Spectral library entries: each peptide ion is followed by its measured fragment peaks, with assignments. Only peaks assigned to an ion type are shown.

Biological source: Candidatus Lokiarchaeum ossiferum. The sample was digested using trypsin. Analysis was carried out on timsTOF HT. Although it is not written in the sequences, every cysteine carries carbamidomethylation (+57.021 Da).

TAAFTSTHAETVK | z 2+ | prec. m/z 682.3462
244.127 6 b3
347.227 10 y3
391.202 4 b4
436.734 4 y8 2+
474.243 4 b5-H2O
476.273 7 y4
478.247 4 y9-H2O 2+
492.244 5 b5
547.314 8 y5
551.784 8 y10-H2O 2+
560.785 15 y10 2+
561.264 4 b6-H2O
587.294 17 y11-H2O 2+
596.303 73 y11 2+
600.290 5 b12-H2O 2+
631.820 7 y12 2+
673.340 49 precursor-H2O 2+
684.376 10 y6
785.416 28 y7
872.449 62 y8
888.413 10 b9
973.494 100 y9
1118.529 8 b11
1120.564 34 y10
1121.567 35 y10 iso1
1191.590 9 y11
1192.592 12 y11 iso1
Certainty: secure, 99%

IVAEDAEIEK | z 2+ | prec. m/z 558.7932
258.147 3 y2-H2O
589.320 8 y5
704.344 8 y6
833.387 15 y7
904.426 100 y8
1003.493 22 y9
Certainty: secure, 99%

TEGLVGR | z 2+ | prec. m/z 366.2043
203.101 4 a2
231.096 3 b2
232.137 4 y2
270.107 2 b3-H2O
288.114 2 b3
314.179 2 y3-NH3
331.204 18 y3
444.294 9 y4
501.314 100 y5
612.348 9 y6-H2O
613.322 1 y6-NH3
630.356 30 y6
Certainty: secure, 99%